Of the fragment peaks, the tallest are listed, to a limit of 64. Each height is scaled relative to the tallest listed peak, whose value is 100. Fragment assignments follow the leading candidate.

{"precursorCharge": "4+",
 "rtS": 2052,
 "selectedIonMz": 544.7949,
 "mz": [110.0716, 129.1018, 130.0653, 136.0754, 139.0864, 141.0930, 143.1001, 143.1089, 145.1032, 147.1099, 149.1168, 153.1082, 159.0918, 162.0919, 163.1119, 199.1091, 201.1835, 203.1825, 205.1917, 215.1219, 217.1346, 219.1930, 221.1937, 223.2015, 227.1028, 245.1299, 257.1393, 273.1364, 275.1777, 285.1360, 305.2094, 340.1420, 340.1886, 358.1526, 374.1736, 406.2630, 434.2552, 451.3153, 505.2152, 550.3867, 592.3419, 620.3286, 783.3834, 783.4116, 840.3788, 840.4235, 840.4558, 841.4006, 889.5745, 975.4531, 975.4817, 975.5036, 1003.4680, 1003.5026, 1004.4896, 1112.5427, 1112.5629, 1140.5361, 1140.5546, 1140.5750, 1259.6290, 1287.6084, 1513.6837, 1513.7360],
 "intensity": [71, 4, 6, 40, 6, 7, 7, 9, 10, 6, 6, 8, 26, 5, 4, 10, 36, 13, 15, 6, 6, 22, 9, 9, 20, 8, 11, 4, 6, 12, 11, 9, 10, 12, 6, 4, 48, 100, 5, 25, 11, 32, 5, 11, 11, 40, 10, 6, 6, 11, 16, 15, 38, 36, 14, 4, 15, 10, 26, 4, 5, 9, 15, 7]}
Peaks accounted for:
y1 451.3153
y2 550.3867
y5 889.5745
b1 434.2552
b2 620.3286
b3 783.4116
b4 840.4235
b5 1003.4680
b6 1140.5361
b7 1287.6084
b9 1513.6837
a1 406.2630
a2 592.3419
a5 975.4817
a6 1112.5427
int. PE-CO 199.1091
int. FP-CO 217.1346
int. PE 227.1028
int. FP 245.1299
int. HF-CO 257.1393
int. HF 285.1360
int. PEL 340.1886
int. GYH 358.1526
int. FPE 374.1736
int. GYHF 505.2152
immonium H 110.0716
immonium Y 136.0754
immonium W 159.0918
Peptide call: [+304.2054]-EWYGYHFPELVK[+304.2054] 99%
Chemical formula: C92[13C]14H150N22[15N]2O25 | Calculated monoisotopic mass: 2175.1614 Da | Mass error: -5.0 ppm | Share of listed intensity explained: 61% | Backbone bonds with an ion: 10 of 11 | From protein: Nucleolar protein 56 (NOP56, A0ABI7Z0S6) | Taxon: Felis catus | Measured neutral mass: 2175.150 Da | Order not shown by the fragments: P8-E9

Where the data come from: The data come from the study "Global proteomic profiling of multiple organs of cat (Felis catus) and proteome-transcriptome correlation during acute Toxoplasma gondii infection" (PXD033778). The sample analysed here came from Felis catus. The sample: time: 7 days post-infection. Proteins were cut into peptides with trypsin. Instrument used: TripleTOF 5600.